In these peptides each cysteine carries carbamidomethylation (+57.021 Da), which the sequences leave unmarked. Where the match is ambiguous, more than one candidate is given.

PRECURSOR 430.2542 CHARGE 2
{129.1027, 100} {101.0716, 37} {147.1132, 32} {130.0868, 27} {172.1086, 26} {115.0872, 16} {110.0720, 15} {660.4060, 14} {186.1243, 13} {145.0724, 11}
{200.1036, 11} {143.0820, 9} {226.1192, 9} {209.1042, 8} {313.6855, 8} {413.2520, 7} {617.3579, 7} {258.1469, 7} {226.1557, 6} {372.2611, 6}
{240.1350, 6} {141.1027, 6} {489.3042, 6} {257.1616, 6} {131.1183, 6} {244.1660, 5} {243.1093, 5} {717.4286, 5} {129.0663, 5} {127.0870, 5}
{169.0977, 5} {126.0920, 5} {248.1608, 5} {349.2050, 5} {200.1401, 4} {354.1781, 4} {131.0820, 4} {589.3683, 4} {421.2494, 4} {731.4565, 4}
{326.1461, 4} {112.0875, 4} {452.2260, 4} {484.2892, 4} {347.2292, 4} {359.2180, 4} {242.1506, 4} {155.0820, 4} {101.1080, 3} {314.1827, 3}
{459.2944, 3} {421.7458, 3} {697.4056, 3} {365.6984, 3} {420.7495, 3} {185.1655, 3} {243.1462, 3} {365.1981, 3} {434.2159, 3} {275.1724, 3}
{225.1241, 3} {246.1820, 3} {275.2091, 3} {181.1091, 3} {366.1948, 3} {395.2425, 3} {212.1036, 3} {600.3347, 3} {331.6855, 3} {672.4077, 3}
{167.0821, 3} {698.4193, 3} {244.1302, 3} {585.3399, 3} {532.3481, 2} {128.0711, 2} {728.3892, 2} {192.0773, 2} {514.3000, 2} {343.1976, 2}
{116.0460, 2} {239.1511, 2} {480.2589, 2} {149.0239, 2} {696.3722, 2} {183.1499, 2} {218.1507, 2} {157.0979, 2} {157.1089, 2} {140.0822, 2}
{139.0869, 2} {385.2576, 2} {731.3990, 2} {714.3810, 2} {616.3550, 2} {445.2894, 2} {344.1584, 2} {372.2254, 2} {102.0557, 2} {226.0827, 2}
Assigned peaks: 101.0716 Q immonium, 101.1080 a1, 129.1027 y1-H2O, 130.0868 y1-NH3, 147.1132 y1, 226.1192 b2-NH3, 243.1462 b2, 257.1616 y2-H2O, 258.1469 y2-NH3, 275.1724 y2, 354.1781 b3-NH3, 421.2494 precursor-H2O++, 421.7458 precursor-NH3++, 489.3042 y4, 585.3399 b5, 600.3347 y5-NH3, 617.3579 y5, 696.3722 b6-NH3, 714.3810 y6-NH3
Assignment: KNQTLQK
Posterior probability: 0.98
Formula: C36H66N12O12; Theoretical neutral mass: 858.4923 Da; Precursor mass error: +1.8 ppm; Explained intensity: 41%; Cleavages seen: 4 of 6; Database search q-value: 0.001; Order taken from the database: K1-N2, T4-L5

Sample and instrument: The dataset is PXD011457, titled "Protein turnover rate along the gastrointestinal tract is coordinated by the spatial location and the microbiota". Organism of origin: Mus musculus. The study measures protein turnover and expression of intestinal epithelial cell proteins in mice by in vivo stable isotope labelling over time. Five intestinal segments are compared, and germ-free mice are compared with conventionally raised mice. Recorded for this sample: fraction: SAX fraction pH 11. Proteins were digested with trypsin. The method of fragmentation was HCD.